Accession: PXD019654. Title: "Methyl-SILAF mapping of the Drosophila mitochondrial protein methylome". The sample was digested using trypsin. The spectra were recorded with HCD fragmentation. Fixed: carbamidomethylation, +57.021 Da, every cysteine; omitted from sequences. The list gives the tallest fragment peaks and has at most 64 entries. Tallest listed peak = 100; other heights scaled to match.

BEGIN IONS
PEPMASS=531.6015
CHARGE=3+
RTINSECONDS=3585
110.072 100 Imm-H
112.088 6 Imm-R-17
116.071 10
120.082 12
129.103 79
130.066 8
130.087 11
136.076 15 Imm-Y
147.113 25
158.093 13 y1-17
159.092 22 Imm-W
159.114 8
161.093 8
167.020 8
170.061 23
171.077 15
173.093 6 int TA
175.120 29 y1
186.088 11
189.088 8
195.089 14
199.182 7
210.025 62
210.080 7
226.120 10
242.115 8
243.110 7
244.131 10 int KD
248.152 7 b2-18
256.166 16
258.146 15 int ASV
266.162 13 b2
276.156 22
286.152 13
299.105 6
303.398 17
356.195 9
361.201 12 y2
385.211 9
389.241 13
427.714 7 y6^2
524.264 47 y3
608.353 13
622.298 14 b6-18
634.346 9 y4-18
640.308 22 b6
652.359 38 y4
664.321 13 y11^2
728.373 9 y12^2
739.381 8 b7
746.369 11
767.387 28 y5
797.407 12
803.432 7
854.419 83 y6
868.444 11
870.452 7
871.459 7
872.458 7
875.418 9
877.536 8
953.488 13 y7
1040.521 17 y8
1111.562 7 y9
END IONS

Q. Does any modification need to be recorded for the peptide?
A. No, nothing to report.

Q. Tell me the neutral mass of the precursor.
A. 1591.783 Da; that is (m/z − 1.00728) times 3.

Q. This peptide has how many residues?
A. Residues: 13.

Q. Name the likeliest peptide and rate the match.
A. HKDTASVSDKYWR, high

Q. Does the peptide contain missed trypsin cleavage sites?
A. 2 skipped, after K2 and K10.

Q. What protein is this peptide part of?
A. MICOS complex subunit Mic60 (Mitofilin, P91928), residues 342 to 354.

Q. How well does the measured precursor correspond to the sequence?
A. The error is +5.2 ppm relative to the theoretical m/z of 531.5987.